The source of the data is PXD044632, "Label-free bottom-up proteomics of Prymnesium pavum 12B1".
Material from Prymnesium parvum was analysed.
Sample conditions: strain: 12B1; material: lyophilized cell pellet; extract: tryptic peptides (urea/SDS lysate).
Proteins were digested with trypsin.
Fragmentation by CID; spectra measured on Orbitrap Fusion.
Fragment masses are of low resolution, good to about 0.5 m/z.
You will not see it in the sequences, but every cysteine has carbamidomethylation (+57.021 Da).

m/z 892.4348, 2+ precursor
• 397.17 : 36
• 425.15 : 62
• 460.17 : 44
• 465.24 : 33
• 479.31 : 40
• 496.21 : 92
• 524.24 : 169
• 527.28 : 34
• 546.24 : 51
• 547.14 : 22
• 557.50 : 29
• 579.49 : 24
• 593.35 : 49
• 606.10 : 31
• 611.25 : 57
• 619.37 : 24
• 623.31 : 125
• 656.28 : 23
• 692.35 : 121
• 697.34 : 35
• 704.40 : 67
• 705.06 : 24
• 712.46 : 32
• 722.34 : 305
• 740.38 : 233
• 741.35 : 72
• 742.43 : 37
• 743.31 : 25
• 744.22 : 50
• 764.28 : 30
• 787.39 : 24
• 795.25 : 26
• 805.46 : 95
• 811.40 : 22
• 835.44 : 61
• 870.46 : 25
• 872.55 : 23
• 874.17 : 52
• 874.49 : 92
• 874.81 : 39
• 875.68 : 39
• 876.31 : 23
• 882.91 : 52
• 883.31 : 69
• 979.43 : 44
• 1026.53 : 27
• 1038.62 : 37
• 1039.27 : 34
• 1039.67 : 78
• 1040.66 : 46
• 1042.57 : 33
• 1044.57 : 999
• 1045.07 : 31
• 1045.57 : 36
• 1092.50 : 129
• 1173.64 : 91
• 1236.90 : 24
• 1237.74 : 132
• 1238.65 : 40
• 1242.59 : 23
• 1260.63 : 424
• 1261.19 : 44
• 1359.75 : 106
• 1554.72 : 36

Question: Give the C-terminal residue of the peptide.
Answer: The residue is lysine (K).

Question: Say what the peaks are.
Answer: 692.35 (y6), 805.46 (y7 +L), 1044.57 (y10 +PAA), 1173.64 (y11 +E), 1260.63 (y12 +S), 1359.75 (y13 +V), 835.44 (y15^2+ +FY), 425.15 (b4), 524.24 (b5 +V), 611.25 (b6 +S), 740.38 (b7 +E), 979.43 (b10 +PAA), 1092.50 (b11 +L), 787.39 (y7-H2O), 1026.53 (y10-H2O), 1242.59 (y12-H2O), 593.35 (b6-H2O), 722.34 (b7-H2O), 397.17 (a4), 496.21 (a5), 741.35 (b7 isotope)

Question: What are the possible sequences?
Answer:
#1 GGFYVSEPAALTEESVK (99%)

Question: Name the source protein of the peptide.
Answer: Thioredoxin domain-containing protein (AB1Y20_001130, A0AB34KCP5), residues 373 to 389.

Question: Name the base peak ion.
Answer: m/z 1044.57, ion y10, the last 10 residues (PAALTEESVK), charge 1+.

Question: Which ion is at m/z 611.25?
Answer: The identity of the m/z 611.25 peak is b6: the first 6 residues (GGFYVS), charge 1+.